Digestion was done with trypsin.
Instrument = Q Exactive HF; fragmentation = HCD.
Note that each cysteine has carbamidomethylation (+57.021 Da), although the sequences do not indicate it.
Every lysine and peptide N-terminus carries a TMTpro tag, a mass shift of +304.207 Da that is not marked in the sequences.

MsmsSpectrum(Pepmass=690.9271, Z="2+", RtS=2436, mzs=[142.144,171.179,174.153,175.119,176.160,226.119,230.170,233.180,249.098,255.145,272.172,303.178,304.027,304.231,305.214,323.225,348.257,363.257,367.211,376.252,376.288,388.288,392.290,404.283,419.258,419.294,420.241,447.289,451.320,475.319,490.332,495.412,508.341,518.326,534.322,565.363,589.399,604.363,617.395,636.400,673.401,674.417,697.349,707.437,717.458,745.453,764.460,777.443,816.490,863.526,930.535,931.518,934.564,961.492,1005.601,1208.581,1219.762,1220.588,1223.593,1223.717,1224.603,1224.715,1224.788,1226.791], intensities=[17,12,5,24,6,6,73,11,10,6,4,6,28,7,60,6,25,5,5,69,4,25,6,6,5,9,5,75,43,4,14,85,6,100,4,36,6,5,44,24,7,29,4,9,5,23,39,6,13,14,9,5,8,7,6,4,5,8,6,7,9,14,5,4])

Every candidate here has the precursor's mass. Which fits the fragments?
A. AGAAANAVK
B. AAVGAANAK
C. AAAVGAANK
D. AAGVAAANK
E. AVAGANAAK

Best fit: C
Matched fragment ions of the b and y series: 4 for A, 10 for B, 16 for C, 12 for D and 7 for E.

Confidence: near certain
Peak identities:
451.32 y1
565.36 y2
636.40 y3
707.44 y4
764.46 y5
863.53 y6
934.56 y7
1005.60 y8
376.25 b1
447.29 b2
518.33 b3
617.40 b4
674.42 b5
745.45 b6
816.49 b7
930.54 b8
348.26 a1
419.29 a2
490.33 a3
589.40 a4
717.46 a6
305.21 whole tag